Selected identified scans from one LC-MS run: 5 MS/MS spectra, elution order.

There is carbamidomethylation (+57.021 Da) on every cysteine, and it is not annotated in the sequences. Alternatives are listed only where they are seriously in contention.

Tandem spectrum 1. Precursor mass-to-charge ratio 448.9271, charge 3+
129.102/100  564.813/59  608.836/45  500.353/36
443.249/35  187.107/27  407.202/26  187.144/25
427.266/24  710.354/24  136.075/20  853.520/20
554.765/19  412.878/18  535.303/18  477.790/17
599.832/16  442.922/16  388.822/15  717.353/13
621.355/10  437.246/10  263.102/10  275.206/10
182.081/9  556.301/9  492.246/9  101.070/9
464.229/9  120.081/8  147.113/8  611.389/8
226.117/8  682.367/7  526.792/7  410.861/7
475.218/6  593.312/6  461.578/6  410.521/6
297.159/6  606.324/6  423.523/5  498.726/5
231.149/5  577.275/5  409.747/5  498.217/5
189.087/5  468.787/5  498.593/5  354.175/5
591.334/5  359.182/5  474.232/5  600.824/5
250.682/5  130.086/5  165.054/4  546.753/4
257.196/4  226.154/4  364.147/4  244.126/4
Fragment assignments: 147.113 y1, 275.206 y2, 500.353 y4, 250.682 y4++, 853.520 y7, 427.266 y7++, 477.790 y8++, 535.303 y9++, 608.836 y10++, 492.246 b4, 717.353 b6, 359.182 b6++, 599.832 b10++, 129.102 y1-H2O, 130.086 y1-NH3, 257.196 y2-H2O, 611.389 y5-NH3, 468.787 y8-H2O++, 526.792 y9-NH3++, 474.232 b4-H2O, 475.218 b4-NH3, 442.922 p-H2O+++, 443.249 p-NH3+++, 354.175 int. PQQ, 364.147 int. FN(+0.98)T, 101.070 imm. Q, 120.081 imm. F
Likeliest peptide: KFN(+0.98)TPQQPKKK
Reliability: 99%
Competing matches: none in contention
Error: +2.5 ppm

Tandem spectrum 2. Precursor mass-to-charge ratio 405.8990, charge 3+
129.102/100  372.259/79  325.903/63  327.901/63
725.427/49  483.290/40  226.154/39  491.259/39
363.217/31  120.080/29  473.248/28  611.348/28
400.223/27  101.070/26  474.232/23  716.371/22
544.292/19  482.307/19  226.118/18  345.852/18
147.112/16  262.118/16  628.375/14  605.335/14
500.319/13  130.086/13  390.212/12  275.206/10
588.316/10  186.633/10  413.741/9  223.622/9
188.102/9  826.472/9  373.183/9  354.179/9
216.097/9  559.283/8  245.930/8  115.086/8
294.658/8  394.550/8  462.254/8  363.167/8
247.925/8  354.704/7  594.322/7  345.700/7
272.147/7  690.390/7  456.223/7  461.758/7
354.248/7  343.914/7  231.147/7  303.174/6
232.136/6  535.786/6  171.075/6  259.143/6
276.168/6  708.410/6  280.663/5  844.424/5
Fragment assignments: 147.112 y1, 275.206 y2, 372.259 y3, 186.633 y3++, 500.319 y4, 628.375 y5, 725.427 y6, 363.217 y6++, 826.472 y7, 413.741 y7++, 544.292 y9++, 276.168 b2, 390.212 b3, 491.259 b4, 588.316 b5, 294.658 b5++, 716.371 b6, 844.424 b7, 129.102 y1-H2O, 130.086 y1-NH3, 354.248 y3-H2O, 482.307 y4-H2O, 483.290 y4-NH3, 611.348 y5-NH3, 354.704 y6-NH3++, 461.758 y8-H2O++, 462.254 y8-NH3++, 535.786 y9-NH3++, 259.143 b2-NH3, 373.183 b3-NH3, 473.248 b4-H2O, 474.232 b4-NH3, 400.223 p-NH3+++, 188.102 int. NT-CO, 216.097 int. NT, 226.118 int. PQ, 226.154 int. PK, 262.118 int. FN, 363.167 int. FNT, 101.070 imm. Q, 120.080 imm. F
Likeliest peptide: KFNTPQQPKK
Reliability: 99%
Competing matches: none in contention
Error: -1.6 ppm

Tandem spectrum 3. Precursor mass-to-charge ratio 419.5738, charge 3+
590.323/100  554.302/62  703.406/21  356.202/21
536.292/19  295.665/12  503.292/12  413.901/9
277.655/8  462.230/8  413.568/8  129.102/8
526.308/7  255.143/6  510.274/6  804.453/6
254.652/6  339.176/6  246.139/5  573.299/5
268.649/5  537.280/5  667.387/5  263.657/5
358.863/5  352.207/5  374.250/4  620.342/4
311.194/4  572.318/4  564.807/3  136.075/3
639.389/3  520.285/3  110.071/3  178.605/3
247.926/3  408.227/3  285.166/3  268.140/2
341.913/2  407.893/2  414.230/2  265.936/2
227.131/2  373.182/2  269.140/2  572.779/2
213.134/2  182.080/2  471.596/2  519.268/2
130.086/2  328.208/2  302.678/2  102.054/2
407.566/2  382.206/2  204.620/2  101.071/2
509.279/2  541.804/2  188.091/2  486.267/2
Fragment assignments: 374.250 y3, 503.292 y4, 590.323 y5, 295.665 y5++, 703.406 y6, 352.207 y6++, 804.453 y7, 285.166 b2, 356.202 b3, 178.605 b3++, 227.131 b4++, 554.302 b5, 277.655 b5++, 667.387 b6, 520.285 b9++, 129.102 y1-H2O, 130.086 y1-NH3, 486.267 y4-NH3, 572.318 y5-H2O, 573.299 y5-NH3, 268.140 b2-NH3, 339.176 b3-NH3, 536.292 b5-H2O, 537.280 b5-NH3, 268.649 b5-H2O++, 269.140 b5-NH3++, 101.071 a1, 328.208 a3, 526.308 a5, 639.389 a6, 413.568 p-H2O+++, 413.901 p-NH3+++, 373.182 int. SER, 102.054 imm. E
Likeliest peptide: QRAPTISERAK
Reliability: 99%
Competing matches: none in contention
Error: -0.1 ppm

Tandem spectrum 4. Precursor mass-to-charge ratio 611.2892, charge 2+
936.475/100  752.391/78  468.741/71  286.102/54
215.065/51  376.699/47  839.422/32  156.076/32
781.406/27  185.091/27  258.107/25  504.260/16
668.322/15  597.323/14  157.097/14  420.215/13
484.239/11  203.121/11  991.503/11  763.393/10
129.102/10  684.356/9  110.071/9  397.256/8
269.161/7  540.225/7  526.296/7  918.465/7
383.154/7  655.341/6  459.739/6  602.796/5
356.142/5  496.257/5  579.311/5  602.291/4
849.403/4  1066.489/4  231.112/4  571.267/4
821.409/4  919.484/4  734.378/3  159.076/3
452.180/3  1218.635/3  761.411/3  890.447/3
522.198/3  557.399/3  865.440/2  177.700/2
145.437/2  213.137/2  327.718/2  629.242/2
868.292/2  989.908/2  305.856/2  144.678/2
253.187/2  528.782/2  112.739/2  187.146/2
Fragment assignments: 156.076 y1, 269.161 y2, 397.256 y3, 526.296 y4, 655.341 y5, 752.391 y6, 376.699 y6++, 839.422 y7, 420.215 y7++, 936.475 y8, 468.741 y8++, 504.260 y9++, 215.065 b2, 286.102 b3, 383.154 b4, 734.378 y6-H2O, 821.409 y7-H2O, 918.465 y8-H2O, 459.739 y8-H2O++, 452.180 b5-H2O, 258.107 a3, 157.097 int. PS-CO, 185.091 int. PS, 356.142 int. PEE, 484.239 int. PEEK, 540.225 int. PSPEE, 597.323 int. PEEKL, 668.322 int. PSPEEK, 110.071 imm. H
Likeliest peptide: (+42.01)-GDAPSPEEKLH
Reliability: 99%
Competing matches: none in contention
Error: -2.8 ppm

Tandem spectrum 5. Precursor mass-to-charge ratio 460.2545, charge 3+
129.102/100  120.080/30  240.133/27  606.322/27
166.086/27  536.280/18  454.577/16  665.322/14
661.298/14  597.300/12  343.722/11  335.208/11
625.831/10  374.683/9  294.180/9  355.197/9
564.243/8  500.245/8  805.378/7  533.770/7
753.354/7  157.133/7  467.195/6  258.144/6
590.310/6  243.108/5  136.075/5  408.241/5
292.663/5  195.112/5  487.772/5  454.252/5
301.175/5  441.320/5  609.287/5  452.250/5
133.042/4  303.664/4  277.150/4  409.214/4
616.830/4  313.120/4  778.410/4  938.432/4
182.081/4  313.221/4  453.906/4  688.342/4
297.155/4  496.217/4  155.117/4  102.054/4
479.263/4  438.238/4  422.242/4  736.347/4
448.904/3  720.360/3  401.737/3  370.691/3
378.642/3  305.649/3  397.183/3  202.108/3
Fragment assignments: 166.086 y1, 294.180 y2, 422.242 y3, 479.263 y4, 240.133 y4++, 536.280 y5, 665.322 y6, 778.410 y7, 938.432 y8, 533.770 y9++, 590.310 y10++, 625.831 y11++, 313.221 b3, 441.320 b4, 301.175 b5++, 277.150 y2-NH3, 616.830 y11-H2O++, 292.663 b5-NH3++, 454.252 p-H2O+++, 454.577 p-NH3+++, 243.108 int. GGQ, 102.054 imm. E, 120.080 imm. F, 133.042 imm. C(cam)
Likeliest peptide: KAIKCIEGGQKF
Reliability: 99%
Competing matches: none in contention
Error: -1.6 ppm

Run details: Material from Homo sapiens was analysed. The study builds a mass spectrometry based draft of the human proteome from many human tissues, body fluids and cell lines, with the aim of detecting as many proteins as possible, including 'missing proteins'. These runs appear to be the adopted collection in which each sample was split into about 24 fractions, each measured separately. Fragmentation method: HCD.